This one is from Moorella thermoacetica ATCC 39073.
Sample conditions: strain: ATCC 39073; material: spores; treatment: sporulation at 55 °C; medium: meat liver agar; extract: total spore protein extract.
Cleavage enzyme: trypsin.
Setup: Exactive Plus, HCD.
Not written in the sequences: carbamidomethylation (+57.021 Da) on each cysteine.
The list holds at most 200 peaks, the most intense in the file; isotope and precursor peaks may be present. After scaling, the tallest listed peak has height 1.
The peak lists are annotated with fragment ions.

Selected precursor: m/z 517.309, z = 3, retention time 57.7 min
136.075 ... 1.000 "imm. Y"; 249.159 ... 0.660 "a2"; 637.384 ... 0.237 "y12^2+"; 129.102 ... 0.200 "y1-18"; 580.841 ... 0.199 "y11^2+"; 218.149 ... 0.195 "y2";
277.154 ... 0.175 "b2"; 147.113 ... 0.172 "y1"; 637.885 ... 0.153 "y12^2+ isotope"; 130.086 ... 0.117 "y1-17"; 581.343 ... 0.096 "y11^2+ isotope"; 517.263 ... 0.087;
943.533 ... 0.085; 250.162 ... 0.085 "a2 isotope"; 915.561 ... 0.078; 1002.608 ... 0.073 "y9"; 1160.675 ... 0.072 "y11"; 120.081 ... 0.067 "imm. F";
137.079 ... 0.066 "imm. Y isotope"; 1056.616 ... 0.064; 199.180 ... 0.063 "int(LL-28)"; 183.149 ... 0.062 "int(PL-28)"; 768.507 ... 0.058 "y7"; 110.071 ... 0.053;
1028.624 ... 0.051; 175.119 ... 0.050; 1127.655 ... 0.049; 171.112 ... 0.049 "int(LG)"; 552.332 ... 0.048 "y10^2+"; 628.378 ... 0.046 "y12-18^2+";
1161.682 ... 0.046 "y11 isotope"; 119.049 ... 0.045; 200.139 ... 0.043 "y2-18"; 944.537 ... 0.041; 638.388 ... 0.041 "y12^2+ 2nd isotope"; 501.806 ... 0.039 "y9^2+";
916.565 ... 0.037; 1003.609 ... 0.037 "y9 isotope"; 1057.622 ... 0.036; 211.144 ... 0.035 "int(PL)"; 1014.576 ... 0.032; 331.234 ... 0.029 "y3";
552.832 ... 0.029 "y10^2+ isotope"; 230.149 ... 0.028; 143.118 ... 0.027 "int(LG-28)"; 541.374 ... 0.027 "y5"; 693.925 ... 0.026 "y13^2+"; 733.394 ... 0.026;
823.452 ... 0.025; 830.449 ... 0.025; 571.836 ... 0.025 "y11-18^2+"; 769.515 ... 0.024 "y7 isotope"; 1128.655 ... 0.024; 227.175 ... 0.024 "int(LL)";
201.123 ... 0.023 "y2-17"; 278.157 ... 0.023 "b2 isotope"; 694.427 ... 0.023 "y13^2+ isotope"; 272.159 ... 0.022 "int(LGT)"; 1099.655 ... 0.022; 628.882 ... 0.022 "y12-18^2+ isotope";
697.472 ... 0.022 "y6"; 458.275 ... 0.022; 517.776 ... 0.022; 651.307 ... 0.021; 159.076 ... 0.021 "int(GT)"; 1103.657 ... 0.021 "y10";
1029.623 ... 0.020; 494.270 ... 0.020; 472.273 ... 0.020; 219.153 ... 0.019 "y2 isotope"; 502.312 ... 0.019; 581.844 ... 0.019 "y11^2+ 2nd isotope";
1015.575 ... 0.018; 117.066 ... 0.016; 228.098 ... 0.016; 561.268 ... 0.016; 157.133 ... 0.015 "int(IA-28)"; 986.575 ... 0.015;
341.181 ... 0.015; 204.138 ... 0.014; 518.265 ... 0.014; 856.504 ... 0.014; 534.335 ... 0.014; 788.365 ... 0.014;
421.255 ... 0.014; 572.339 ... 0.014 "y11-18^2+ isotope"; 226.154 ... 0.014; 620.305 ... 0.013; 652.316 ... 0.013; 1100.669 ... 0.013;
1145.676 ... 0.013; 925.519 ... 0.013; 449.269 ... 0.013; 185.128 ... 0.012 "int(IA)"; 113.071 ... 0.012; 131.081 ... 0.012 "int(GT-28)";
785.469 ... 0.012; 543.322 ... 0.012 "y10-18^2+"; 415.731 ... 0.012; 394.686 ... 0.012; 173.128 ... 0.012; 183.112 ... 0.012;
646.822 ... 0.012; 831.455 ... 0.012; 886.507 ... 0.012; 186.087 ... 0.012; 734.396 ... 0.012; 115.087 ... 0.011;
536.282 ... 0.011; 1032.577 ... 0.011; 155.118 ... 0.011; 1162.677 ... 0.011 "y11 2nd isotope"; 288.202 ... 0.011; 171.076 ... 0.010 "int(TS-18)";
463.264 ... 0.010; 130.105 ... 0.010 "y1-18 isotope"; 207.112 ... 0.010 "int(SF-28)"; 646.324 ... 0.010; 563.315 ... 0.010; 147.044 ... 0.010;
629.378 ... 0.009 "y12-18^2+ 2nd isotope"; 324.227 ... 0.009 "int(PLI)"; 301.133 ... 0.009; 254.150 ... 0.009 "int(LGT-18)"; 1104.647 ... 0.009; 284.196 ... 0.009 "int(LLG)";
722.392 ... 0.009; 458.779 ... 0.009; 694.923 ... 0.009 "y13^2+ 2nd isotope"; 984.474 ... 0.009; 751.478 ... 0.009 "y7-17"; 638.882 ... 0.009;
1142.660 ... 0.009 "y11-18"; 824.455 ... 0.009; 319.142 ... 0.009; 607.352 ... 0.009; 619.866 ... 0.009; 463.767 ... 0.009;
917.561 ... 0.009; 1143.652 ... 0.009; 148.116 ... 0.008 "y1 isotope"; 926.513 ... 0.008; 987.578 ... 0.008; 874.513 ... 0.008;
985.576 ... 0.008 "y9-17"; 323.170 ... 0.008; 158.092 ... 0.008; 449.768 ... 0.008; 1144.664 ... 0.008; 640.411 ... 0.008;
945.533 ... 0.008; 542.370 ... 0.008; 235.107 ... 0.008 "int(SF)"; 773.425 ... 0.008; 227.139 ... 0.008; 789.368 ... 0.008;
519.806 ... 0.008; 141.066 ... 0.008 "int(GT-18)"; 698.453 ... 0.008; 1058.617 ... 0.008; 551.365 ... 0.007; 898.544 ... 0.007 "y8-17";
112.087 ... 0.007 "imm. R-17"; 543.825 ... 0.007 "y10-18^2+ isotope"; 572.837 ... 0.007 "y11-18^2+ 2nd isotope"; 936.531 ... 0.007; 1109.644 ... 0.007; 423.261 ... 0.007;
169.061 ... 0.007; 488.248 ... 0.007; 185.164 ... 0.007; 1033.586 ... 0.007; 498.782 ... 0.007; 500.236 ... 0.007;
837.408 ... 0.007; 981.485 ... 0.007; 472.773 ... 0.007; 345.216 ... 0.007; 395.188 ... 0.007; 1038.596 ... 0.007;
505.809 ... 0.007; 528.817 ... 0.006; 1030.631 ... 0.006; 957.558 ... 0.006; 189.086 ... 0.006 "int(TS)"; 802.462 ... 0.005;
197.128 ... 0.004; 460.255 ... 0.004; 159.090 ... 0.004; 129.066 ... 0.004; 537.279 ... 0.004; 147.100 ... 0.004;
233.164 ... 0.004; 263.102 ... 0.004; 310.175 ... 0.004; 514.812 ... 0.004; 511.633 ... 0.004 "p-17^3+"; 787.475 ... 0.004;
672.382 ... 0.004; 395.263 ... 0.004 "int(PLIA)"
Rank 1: YLLGTSFARPLIAK (very strong, 99%)
Modifications: none | Formula: C74H120N18O18 | Measured neutral mass: 1548.905 Da | Stretches of unproven order: S6-F7, P10-L11